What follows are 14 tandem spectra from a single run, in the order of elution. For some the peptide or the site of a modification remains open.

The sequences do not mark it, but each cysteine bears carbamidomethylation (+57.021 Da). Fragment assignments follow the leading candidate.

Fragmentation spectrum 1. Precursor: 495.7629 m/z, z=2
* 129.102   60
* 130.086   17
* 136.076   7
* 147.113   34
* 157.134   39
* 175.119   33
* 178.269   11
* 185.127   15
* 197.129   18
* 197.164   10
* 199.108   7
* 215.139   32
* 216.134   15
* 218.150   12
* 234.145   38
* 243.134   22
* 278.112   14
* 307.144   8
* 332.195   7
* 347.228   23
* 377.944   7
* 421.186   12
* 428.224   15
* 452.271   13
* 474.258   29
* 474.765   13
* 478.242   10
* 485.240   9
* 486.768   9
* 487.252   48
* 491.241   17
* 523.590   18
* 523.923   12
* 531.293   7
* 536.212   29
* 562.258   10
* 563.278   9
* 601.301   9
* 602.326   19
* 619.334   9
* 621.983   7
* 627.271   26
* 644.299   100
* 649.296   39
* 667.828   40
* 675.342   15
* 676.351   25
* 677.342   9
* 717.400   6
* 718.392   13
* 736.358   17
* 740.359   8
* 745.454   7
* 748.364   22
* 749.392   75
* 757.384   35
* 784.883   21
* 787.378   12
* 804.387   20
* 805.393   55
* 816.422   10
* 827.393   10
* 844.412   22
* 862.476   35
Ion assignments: {"y1+": 147.113, "y2+": 234.145, "y3+": 347.228, "b3+": 428.224, "b5+": 644.299, "b6+": 757.384, "b7+": 844.412, "y1-H2O+": 129.102, "y1-NH3+": 130.086, "y2-H2O+": 216.134, "b5-NH3+": 627.271, "b6-NH3+": 740.359, "b7-NH3+": 827.393, "a7+": 816.422, "precursor-NH3++": 487.252}
Top candidate: (+43.01)-RIDTDLSK 0.80; else other 0.20

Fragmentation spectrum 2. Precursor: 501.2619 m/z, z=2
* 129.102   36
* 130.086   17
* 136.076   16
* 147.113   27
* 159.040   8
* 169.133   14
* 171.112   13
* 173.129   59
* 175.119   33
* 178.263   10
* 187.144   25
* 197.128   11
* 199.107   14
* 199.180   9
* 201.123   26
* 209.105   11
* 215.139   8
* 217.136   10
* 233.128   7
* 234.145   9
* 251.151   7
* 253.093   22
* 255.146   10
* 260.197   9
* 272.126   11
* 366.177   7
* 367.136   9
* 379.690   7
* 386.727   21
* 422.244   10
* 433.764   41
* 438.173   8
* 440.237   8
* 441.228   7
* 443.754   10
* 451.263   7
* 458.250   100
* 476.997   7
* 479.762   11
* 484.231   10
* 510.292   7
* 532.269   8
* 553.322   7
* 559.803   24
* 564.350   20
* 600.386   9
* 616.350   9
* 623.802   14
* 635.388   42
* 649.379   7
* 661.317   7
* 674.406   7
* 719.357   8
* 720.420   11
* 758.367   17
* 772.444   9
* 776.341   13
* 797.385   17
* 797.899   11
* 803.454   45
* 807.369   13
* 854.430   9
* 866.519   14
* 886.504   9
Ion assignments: {"y1+": 175.119, "y3+": 451.263, "y4+": 564.350, "y5+": 635.388, "y6+": 772.444, "y6++": 386.727, "y7++": 422.244, "b1+": 159.040, "b3+": 367.136, "b4+": 438.173, "Y immonium": 136.076}
Top candidate: (+43.01)-DAHALIYR 0.85; else other 0.15

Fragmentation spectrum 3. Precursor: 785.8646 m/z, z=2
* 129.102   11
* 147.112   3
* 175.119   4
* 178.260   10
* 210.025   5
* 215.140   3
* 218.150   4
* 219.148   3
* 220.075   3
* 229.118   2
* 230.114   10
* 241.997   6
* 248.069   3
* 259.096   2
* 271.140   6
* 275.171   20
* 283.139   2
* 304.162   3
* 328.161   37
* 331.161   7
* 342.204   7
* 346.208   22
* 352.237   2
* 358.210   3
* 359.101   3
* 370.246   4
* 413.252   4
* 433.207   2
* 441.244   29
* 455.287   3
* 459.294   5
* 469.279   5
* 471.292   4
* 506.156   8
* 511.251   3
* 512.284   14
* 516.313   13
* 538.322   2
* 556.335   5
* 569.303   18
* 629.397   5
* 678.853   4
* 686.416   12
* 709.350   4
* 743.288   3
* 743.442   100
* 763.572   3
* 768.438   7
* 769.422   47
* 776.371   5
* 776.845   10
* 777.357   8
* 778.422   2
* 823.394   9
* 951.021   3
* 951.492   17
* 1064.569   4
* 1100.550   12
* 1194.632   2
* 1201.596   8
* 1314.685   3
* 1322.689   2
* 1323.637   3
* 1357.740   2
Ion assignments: {"y1+": 175.119, "y2+": 304.162, "y3+": 433.207, "y5+": 709.350, "y6+": 823.394, "y7+": 951.492, "y8+": 1064.569, "b2+": 248.069, "b4+": 506.156, "b3-H2O+": 359.101, "a2+": 220.075, "precursor-NH3++": 776.845}
Top candidate: CSEEIKNYIEER as its M+1 isotope 0.90

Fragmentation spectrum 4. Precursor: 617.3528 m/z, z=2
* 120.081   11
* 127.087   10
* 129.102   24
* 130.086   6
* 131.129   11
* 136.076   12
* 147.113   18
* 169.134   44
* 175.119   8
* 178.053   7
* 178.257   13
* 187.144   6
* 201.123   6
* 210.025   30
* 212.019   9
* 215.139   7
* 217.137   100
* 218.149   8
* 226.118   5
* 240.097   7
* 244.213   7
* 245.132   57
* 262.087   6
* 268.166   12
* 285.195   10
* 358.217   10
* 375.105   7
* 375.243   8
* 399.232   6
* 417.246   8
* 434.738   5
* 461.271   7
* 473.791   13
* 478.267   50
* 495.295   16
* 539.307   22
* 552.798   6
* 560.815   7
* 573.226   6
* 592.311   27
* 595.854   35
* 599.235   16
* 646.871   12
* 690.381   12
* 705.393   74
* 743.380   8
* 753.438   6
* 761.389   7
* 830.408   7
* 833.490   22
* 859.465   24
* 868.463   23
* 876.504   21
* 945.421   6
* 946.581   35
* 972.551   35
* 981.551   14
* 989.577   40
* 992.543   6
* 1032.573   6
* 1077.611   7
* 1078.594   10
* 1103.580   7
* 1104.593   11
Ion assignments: {"y1+": 147.113, "y2+": 218.149, "y4+": 478.267, "y5+": 592.311, "y6+": 705.393, "y7+": 876.504, "y8+": 989.577, "y8++": 495.295, "y9++": 560.815, "b2+": 245.132, "b3+": 358.217, "y1-H2O+": 129.102, "y1-NH3+": 130.086, "y2-NH3+": 201.123, "y7-NH3+": 859.465, "y8-NH3+": 972.551, "y9-NH3+": 1103.580, "a2+": 217.137, "Y immonium": 136.076}
Top candidate: IMLK(+43.01)LNPYAK 0.90

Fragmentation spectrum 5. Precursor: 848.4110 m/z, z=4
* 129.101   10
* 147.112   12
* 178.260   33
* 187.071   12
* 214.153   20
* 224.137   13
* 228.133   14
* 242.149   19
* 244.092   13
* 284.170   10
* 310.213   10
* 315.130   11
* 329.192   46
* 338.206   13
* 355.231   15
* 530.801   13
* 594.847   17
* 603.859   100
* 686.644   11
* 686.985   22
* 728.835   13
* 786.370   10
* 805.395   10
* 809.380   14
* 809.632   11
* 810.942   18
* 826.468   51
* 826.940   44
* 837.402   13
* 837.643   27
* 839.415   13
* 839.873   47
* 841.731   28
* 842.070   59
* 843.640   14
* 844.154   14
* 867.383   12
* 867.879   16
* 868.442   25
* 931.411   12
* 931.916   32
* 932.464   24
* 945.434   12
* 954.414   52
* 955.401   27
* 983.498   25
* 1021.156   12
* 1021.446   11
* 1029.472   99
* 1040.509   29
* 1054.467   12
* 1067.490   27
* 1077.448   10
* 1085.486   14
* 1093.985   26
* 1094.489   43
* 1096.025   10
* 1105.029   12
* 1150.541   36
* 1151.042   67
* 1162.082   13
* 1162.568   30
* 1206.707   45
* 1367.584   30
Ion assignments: {"y1+": 147.112, "y2+": 284.170, "y9+": 1206.707, "y9++": 603.859, "y13++": 810.942, "y17++": 1040.509, "y18++": 1105.029, "y19++": 1162.082, "b2+": 187.071, "b3+": 315.130, "b9+": 954.414, "b10+": 1067.490, "y1-H2O+": 129.101, "y9-H2O++": 594.847, "y18-H2O++": 1096.025}
Top candidate: DAQMVHSNALNEDTQDELGDPRLEKLWHK as its M+1 isotope 0.85; else other 0.15

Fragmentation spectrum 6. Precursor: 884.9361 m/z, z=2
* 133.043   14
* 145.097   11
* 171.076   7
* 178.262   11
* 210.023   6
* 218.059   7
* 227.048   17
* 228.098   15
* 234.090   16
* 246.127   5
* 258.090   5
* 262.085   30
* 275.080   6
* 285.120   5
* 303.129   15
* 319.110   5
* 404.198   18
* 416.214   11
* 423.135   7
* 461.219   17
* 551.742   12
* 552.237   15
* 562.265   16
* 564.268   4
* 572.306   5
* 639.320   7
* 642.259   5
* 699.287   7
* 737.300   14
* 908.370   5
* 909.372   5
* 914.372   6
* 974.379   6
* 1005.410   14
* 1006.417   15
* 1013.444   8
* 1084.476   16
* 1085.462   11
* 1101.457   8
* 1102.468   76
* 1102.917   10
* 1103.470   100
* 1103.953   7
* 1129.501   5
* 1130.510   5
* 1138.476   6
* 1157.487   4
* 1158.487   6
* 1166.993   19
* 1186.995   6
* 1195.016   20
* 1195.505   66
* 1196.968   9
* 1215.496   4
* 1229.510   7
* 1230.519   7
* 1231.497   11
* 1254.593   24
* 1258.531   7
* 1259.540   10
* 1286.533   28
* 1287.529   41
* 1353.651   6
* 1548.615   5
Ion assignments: {"y5+": 639.320, "y7+": 914.372, "y8+": 1013.444, "y9+": 1084.476, "y11+": 1254.593, "y12+": 1353.651, "b3+": 303.129, "b4+": 416.214, "b6+": 572.306, "b2-H2O+": 228.098, "b3-H2O+": 285.120, "C(cam) immonium": 133.043}
Top candidate: (+43.01)-TTGLVGLAVCDTPHER 0.40; else other 0.60

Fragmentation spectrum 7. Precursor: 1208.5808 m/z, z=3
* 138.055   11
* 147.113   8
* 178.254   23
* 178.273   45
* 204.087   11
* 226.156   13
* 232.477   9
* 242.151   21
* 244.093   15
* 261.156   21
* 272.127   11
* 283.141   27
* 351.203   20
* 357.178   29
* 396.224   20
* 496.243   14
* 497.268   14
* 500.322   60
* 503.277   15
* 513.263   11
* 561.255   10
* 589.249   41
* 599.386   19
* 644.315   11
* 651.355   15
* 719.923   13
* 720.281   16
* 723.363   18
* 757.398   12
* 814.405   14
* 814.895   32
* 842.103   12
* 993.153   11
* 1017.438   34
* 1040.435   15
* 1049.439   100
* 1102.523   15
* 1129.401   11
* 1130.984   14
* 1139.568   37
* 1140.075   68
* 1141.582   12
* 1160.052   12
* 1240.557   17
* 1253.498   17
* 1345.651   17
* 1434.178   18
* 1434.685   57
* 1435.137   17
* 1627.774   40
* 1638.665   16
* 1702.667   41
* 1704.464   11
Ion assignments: {"y1+": 147.113, "y4+": 500.322, "y5+": 599.386, "y15+": 1627.774, "y15++": 814.405, "y23++": 1139.568, "b2+": 242.151, "b3+": 357.178, "b5+": 513.263, "b7+": 757.398, "b13+": 1345.651, "b5-NH3+": 496.243, "int(DVG)": 272.127, "int(VPGP)": 351.203, "int(PM(+15.99)GGMV)": 589.249, "y23++ 13C": 1140.075}
Top candidate: IQDVGLMPM(+15.99)GGMVPGPVSAAAPASEAAEEEDVPKQK as its M+1 isotope 0.60; else other 0.40

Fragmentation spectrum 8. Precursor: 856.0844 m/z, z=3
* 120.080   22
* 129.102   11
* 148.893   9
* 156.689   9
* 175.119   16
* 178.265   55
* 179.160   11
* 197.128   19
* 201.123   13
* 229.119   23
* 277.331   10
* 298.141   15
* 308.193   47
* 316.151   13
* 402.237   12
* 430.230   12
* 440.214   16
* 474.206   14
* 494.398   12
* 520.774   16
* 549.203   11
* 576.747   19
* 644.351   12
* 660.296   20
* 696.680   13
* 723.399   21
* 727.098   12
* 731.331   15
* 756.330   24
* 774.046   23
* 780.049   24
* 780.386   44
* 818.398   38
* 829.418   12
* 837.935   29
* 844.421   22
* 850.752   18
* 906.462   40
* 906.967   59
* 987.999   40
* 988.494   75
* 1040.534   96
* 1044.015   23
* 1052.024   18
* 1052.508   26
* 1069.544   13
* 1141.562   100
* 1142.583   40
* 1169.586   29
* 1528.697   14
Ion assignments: {"y1+": 175.119, "y6+": 723.399, "y13++": 837.935, "y14++": 906.462, "y15++": 987.999, "y16++": 1052.024, "b2+": 229.119, "b3+": 316.151, "y13-NH3++": 829.418, "b3-H2O+": 298.141, "a2+": 201.123, "F immonium": 120.080, "y14++ 13C": 906.967, "y15++ 13C": 988.494}
Top candidate: IDSFQYHNDFIYWLTPHGRR as its M+1 isotope 0.90

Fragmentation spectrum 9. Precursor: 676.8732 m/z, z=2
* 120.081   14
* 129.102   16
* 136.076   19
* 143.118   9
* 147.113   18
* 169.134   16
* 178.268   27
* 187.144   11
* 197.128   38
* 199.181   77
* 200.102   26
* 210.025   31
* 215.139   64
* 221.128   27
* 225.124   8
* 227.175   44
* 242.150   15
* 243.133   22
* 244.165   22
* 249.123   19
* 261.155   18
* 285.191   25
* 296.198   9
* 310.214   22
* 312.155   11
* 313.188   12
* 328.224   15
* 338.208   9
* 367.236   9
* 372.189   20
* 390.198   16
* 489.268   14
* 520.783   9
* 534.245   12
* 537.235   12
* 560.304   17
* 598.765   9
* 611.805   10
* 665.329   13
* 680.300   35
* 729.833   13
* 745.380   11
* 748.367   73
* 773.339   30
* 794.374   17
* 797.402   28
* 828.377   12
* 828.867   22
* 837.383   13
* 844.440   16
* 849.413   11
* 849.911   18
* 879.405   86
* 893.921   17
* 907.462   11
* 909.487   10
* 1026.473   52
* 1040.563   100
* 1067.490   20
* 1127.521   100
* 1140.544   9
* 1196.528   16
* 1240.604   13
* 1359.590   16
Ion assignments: {"y1+": 147.113, "y2+": 244.165, "y7+": 745.380, "y8+": 844.440, "y10+": 1040.563, "y10++": 520.783, "b2+": 200.102, "b3+": 313.188, "y1-H2O+": 129.102, "a3+": 285.191}
Top candidate: (+43.01)-VGIPVVAVESDPK 0.75; else other 0.25

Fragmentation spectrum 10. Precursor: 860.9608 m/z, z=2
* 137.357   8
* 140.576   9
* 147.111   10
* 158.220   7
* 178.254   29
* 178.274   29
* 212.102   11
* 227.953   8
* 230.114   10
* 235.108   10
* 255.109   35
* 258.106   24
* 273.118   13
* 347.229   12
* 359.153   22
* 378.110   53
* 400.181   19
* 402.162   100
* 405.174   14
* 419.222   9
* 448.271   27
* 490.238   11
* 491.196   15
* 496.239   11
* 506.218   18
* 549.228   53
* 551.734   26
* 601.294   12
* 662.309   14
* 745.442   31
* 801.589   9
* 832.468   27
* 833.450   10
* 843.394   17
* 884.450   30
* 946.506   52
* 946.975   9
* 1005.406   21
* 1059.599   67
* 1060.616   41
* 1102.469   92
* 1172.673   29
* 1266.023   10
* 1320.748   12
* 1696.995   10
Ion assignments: {"y1+": 147.111, "y3+": 347.229, "y4+": 448.271, "y7+": 745.442, "y8+": 832.468, "y9+": 946.506, "y10+": 1059.599, "y11+": 1172.673, "b2+": 273.118, "b3+": 402.162, "b4+": 549.228, "b5+": 662.309, "b2-H2O+": 255.109, "int(QE-CO)": 230.114, "int(QE)": 258.106, "int(NSPT)": 400.181, "int(QEF)": 405.174}
Top candidate: (+43.01)-TQEFILNSPTVTSIK 0.90

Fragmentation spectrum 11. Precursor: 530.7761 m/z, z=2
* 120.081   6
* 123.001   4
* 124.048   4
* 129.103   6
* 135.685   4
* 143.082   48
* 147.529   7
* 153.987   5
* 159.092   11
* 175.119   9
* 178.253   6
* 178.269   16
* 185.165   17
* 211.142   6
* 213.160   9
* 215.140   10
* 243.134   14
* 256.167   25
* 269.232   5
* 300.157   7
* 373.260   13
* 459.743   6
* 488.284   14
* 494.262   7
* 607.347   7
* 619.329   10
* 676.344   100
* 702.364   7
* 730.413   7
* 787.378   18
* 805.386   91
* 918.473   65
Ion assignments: {"y1+": 175.119, "y3+": 373.260, "y4+": 488.284, "y5+": 619.329, "y6+": 676.344, "y7+": 805.386, "y8+": 918.473, "y8++": 459.743, "b1+": 143.082, "b2+": 256.167, "b7+": 787.378, "int(LE-CO)": 215.140, "int(LE)": 243.134, "int(LEG)": 300.157}
Top candidate: (+43.01)-VLEGMDVVR 0.85; else other 0.15

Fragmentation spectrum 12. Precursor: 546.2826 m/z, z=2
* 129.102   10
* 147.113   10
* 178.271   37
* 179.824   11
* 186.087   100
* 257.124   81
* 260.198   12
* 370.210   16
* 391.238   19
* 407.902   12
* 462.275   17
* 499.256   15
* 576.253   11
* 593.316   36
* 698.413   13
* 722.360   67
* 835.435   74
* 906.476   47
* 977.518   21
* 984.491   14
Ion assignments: {"y1+": 147.113, "y2+": 260.198, "y3+": 391.238, "y4+": 462.275, "y5+": 593.316, "y6+": 722.360, "y7+": 835.435, "y8+": 906.476, "y9+": 977.518, "b2+": 186.087, "b3+": 257.124, "b4+": 370.210, "b5+": 499.256, "y1-H2O+": 129.102}
Top candidate: (+43.01)-AAALEMAMIK 0.90

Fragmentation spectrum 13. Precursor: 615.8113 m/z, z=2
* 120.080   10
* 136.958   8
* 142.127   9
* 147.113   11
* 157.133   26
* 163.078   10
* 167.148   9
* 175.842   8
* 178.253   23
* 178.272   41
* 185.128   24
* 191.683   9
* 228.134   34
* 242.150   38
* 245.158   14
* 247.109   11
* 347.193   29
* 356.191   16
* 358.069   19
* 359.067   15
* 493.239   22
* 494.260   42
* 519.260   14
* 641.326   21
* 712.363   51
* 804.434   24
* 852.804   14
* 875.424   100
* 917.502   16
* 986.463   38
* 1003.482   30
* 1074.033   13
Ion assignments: {"y1+": 147.113, "y3+": 347.193, "y4+": 494.260, "y5+": 641.326, "y6+": 712.363, "y7+": 875.424, "y8+": 1003.482, "b2+": 228.134, "b3+": 356.191, "b4+": 519.260, "y8-NH3+": 986.463, "y8-H2O++": 493.239, "int(LQ)": 242.150, "F immonium": 120.080}
Top candidate: (+43.01)-ALQYAFFAEK 0.85; else other 0.15

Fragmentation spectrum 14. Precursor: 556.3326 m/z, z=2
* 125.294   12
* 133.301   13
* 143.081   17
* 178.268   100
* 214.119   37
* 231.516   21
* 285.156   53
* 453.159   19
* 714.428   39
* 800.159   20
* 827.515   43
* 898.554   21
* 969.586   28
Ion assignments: {"y6+": 714.428, "y7+": 827.515, "y8+": 898.554, "y9+": 969.586, "b1+": 143.081, "b2+": 214.119, "b3+": 285.156}
Top candidate: (+43.01)-VAAIQQILGR 0.40; else other 0.60

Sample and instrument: This sample is of Mus musculus origin. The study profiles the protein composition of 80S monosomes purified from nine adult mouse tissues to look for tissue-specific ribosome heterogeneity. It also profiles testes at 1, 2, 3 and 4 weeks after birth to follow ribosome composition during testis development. The proteins underwent trypsin digestion. Instrument: Orbitrap Fusion Lumos (fragmentation by HCD).